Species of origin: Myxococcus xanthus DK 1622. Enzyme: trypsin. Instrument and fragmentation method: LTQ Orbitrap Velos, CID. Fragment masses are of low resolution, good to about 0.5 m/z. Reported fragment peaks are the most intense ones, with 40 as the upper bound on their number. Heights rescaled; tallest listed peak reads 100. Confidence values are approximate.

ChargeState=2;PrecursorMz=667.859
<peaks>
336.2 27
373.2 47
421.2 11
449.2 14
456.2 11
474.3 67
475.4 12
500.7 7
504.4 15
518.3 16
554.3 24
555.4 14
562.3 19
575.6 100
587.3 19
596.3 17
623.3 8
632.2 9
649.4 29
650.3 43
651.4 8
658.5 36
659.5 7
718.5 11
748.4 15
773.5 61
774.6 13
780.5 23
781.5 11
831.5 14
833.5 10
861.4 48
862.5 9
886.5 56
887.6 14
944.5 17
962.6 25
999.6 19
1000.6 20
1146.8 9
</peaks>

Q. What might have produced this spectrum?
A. MGFLLDAITPEK (confidence 0.99)

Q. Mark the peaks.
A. b3 = 336.2; y3 = 373.2; a4 = 421.2; b4 = 449.2; y4-H2O = 456.2; y4 = 474.3; y4 13C = 475.4; y9++ = 500.7; b5 = 562.3; y5 = 587.3; a6 = 649.4; y6 = 658.5; y6 13C = 659.5; b7 = 748.4; y7 = 773.5; y7 13C = 774.6; a8 = 833.5; b8 = 861.4; b8 13C = 862.5; y8 = 886.5; y8 13C = 887.6; b9-H2O = 944.5; b9 = 962.6; y9 = 999.6; y10 = 1146.8

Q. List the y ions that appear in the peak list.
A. y3, y4, y5, y6, y7, y8, y9 and y10.

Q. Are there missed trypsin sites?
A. There are none.